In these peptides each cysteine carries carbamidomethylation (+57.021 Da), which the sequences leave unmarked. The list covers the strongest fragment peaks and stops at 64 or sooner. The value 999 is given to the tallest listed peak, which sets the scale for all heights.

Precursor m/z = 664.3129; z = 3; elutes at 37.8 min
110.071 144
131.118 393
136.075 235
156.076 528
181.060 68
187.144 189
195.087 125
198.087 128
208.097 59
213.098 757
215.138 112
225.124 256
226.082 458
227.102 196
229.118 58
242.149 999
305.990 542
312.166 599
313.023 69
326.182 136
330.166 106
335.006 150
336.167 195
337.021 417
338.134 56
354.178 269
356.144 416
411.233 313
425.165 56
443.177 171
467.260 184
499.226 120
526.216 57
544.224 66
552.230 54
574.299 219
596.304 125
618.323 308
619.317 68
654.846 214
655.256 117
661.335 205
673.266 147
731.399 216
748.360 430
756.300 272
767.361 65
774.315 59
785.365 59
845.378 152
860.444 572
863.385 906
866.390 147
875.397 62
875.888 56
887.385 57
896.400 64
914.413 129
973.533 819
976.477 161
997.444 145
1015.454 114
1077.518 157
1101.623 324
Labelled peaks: b2+ = 242.15, y8+ = 863.39, y2+ = 213.10, y3+ = 312.17, y1+ = 156.08, y7+ = 748.36, PEE internal = 356.14, y4+ = 411.23, b2-NH3+ = 225.12, immonium Y = 136.08, y5+ = 574.30, y6+ = 661.34, PE internal = 227.10, TL-CO internal = 187.14, PEES internal = 443.18, y9+ = 976.48, y10+ = 1077.52, y8-H2O+ = 845.38, y16-H2O++ = 866.39, PEESTE internal = 673.27, b9-H2O+ = 997.44, immonium H = 110.07, b8+ = 914.41, y2-H2O+ = 195.09, b9+ = 1015.45, TL internal = 215.14, TLD internal = 330.17, PEEST internal = 544.22, b7-H2O+ = 767.36, b8-H2O+ = 896.40, y16++ = 875.40, b7+ = 785.37, LD internal = 229.12, SSY internal = 338.13
Likeliest peptide: LQPEESTETLDSSYVVGH
Conf.: 99%
Share of listed intensity explained: 56%
Taxon: Homo sapiens
Stretches of unproven order: L1-Q2, P3-T7

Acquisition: Sample origin: Homo sapiens. Peptide fragmentation: HCD.